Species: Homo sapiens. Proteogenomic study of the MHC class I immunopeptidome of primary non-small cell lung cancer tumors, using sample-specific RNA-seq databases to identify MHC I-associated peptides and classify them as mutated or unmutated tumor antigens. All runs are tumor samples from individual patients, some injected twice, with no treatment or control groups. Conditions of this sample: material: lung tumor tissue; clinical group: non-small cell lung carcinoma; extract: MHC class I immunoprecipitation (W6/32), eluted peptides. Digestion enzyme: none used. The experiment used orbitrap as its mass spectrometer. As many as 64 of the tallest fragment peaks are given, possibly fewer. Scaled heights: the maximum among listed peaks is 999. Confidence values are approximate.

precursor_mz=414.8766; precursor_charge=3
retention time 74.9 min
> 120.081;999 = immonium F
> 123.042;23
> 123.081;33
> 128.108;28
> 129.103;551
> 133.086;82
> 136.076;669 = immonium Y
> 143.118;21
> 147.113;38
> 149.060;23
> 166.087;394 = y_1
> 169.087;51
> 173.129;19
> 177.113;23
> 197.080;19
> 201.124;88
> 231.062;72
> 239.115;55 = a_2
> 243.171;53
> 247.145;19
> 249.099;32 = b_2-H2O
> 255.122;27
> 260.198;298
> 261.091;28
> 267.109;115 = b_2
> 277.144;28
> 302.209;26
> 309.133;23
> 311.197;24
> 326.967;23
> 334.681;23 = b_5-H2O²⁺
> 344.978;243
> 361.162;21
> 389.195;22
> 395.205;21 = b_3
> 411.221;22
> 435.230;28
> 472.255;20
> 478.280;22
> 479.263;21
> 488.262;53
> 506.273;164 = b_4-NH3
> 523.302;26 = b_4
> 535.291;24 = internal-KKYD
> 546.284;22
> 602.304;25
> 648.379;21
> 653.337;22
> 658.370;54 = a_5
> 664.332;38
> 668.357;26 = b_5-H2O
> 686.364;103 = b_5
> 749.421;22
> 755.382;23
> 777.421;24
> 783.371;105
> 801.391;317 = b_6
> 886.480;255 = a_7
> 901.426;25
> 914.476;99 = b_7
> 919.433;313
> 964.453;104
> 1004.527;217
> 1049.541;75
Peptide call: HEKKYDIYF
Probability: 0.99
PTMs: none
Molecular formula: C60H83N13O16
Precursor mass error: -0.1 ppm
Matched intensity: 52%
Bonds covered: 7 of 8
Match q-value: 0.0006
Species: Homo sapiens
Precursor neutral mass: 1241.608 Da
Order not fixed by the main ion series: H1-E2